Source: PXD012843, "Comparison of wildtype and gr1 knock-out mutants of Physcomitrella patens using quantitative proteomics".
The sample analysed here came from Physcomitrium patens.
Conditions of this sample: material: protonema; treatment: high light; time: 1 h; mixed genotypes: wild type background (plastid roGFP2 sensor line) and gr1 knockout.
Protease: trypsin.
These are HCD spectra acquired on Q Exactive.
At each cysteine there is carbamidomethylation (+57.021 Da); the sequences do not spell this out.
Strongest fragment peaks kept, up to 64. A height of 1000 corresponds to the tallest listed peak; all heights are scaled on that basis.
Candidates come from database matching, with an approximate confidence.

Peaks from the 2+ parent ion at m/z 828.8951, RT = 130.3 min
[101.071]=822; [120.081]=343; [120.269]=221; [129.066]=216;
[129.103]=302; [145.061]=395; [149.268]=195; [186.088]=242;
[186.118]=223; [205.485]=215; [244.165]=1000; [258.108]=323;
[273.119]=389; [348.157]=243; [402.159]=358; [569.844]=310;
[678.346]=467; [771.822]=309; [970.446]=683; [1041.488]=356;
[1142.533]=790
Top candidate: SGQELTAYESFAEPK [99%]
Modified residues: none | Elemental formula: C73H109N17O27 | Calculated mass: 1655.7679 Da | Share of listed intensity explained: 80% | Bond coverage: 8 of 14 | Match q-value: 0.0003 | Neutral mass: 1655.776 Da | Stretches of unproven order: S1-G2, Y8-E9, S10-E13, P14-K15
Fragment matches:
  101.071 imm(Q)
  120.081 imm(F)
  129.103 y1-H2O
  145.061 b2
  186.088 internal-GQ
  244.165 y2
  258.108 internal-QE
  273.119 b3
  348.157 internal-FAE
  402.159 b4
  678.346 y6
  970.446 y8
  1041.488 y9
  1142.533 y10